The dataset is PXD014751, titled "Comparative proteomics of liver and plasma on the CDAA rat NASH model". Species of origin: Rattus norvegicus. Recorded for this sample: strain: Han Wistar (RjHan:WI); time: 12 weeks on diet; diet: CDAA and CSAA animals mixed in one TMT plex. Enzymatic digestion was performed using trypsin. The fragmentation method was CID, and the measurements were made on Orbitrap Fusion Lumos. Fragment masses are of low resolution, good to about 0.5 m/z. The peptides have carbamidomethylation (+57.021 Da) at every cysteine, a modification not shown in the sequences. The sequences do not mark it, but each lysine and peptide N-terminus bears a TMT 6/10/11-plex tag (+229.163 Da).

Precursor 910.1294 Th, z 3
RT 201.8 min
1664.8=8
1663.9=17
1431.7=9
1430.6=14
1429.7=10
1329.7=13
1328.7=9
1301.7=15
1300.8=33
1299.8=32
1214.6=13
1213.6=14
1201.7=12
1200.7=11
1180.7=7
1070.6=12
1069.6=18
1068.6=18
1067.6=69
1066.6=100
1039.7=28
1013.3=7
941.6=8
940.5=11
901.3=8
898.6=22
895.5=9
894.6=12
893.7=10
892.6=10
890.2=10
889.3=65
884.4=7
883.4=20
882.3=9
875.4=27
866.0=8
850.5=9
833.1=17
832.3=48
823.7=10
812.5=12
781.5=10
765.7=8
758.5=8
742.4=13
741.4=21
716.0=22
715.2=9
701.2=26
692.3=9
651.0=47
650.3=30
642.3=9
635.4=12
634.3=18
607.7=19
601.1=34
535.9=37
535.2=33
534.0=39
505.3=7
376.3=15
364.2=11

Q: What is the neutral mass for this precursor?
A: The value is 2727.366 Da, the product of (m/z − 1.00728) and 3.

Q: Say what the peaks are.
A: {"1066.6": "y7", "1067.6": "y7 iso1", "832.3": "b13 2+", "534.0": "y7 2+", "601.1": "b9 2+", "1299.8": "b10", "650.3": "b10 2+", "701.2": "b11 2+", "741.4": "b5", "1069.6": "b8", "634.3": "y3", "376.3": "y1", "1213.6": "y8", "742.4": "b5 iso1", "812.5": "b6", "1070.6": "b8 iso1", "940.5": "b7", "1200.7": "b9", "781.5": "y4", "1429.7": "y10", "1328.7": "y9", "715.2": "y10 2+", "642.3": "b4", "882.3": "y5", "758.5": "b12 2+", "941.6": "b7 iso1", "505.3": "y2"}

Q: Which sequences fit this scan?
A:
1. AVEIVAQEMVTDM(+15.99)PSTFEEK (very strong)

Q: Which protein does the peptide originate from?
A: Sterol carrier protein 2 (Scp2, P11915), residues 251 to 270 (other genes whose proteins hold it: 1).